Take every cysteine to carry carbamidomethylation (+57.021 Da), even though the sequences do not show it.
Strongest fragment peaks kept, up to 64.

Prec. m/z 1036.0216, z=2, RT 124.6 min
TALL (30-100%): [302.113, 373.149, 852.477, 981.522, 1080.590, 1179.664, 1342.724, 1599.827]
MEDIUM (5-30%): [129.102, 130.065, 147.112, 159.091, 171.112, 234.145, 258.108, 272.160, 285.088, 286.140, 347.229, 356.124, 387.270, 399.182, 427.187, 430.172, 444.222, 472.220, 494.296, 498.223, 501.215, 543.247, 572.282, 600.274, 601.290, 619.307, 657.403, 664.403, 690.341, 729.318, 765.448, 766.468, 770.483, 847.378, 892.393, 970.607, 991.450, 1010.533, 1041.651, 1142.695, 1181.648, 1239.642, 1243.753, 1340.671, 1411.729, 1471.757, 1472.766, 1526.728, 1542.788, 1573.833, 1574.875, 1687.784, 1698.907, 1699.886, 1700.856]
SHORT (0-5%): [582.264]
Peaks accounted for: {"129.102": "y1-H2O", "147.112": "y1", "159.091": "immonium W", "171.112": "int AV", "234.145": "y2", "258.108": "int GAE", "272.160": "int TGL", "286.140": "int DAV", "302.113": "b2", "347.229": "y3", "373.149": "b3", "444.222": "a4", "472.220": "b4", "494.296": "y4", "572.282": "a6", "582.264": "b6-H2O", "600.274": "b6", "664.403": "y6", "729.318": "b7", "765.448": "y7", "852.477": "y8", "892.393": "b8", "981.522": "y9", "991.450": "b9", "1080.590": "y10", "1179.664": "y11", "1342.724": "y12", "1471.757": "y13", "1472.766": "y13 13C", "1542.788": "y14", "1599.827": "y15", "1698.907": "y16"}
ID: WDAVGAEYVVESTGLFLSK
Posterior probability: 99%
PTMs: none; Molecular formula: C96H143N21O30; Mass error: -1.1 ppm; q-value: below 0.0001; Protein's organism: Bacteroides thetaiotaomicron; Neutral mass: 2070.029 Da; Stretches of unproven order: W1-D2, G14-L15

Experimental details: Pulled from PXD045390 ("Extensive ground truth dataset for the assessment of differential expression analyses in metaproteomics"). Enzymatic digestion was performed using trypsin. Acquisition: HCD on Orbitrap Exploris 480.